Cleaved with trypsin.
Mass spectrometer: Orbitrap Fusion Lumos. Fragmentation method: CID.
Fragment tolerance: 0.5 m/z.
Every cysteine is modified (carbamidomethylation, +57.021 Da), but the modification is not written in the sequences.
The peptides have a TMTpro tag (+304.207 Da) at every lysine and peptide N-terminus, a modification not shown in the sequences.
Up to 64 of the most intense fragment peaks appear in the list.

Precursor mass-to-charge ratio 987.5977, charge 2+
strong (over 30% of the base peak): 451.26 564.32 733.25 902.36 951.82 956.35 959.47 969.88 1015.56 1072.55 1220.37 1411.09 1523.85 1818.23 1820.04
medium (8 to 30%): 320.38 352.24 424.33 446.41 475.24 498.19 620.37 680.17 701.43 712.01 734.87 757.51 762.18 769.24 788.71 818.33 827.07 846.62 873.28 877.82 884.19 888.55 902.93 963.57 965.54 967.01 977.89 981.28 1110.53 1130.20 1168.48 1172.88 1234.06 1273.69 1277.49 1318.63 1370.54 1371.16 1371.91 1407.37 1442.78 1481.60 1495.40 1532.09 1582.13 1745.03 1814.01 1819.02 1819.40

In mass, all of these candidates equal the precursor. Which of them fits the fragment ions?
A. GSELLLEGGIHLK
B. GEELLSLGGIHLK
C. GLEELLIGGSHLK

C = GLEELLIGGSHLK. The matched b and y ions number 7 for A, 10 for B and 16 for C.

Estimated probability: 0.99
Ions assigned: 959.47 = b6, 1072.55 = b7, 902.36 = y6, 733.25 = b4, 451.26 = y1, 1523.85 = b12, 1015.56 = y7, 564.32 = y2, 701.43 = y3, 1273.69 = b10, 475.24 = b2